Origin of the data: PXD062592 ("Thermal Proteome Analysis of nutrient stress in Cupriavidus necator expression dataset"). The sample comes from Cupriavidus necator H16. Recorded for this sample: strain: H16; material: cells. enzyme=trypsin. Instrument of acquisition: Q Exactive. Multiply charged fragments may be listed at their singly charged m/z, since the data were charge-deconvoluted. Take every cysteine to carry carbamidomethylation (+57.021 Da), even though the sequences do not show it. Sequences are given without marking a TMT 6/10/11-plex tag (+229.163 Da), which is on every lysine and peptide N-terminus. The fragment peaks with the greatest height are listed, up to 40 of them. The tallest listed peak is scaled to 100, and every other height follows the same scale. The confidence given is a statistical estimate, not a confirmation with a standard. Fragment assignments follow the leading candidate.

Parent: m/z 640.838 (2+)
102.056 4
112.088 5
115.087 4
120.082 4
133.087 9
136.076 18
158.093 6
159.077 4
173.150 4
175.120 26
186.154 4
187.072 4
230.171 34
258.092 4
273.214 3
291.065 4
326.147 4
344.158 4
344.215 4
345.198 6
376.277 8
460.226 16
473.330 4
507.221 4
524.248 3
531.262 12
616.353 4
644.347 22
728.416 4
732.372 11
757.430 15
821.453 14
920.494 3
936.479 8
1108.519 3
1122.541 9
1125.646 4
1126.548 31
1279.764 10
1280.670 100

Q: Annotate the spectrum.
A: 175.12 y1, 524.25 y4, 821.45 y7, 936.48 y8, 345.20 b1, 460.23 b2, 531.26 b3, 644.35 b4, 757.43 b5, 920.49 b6, 158.09 y1-NH3, 344.16 y3-NH3, 507.22 y4-NH3, 616.35 a4, 1280.67 parent, 102.06 Imm-E, 112.09 Imm-R-NH3, 136.08 Imm-Y, 230.17 tag ion

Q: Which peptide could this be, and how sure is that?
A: DDALLYGER, 0.99

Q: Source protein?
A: ABC-type transporter, periplasmic component: PAAT family (H16_A0472, Q0KEE9), residues 202 to 210.

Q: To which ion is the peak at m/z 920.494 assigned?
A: m/z 920.494 is labelled b6, which refers to the first 6 residues (DDALLY), charge 1+.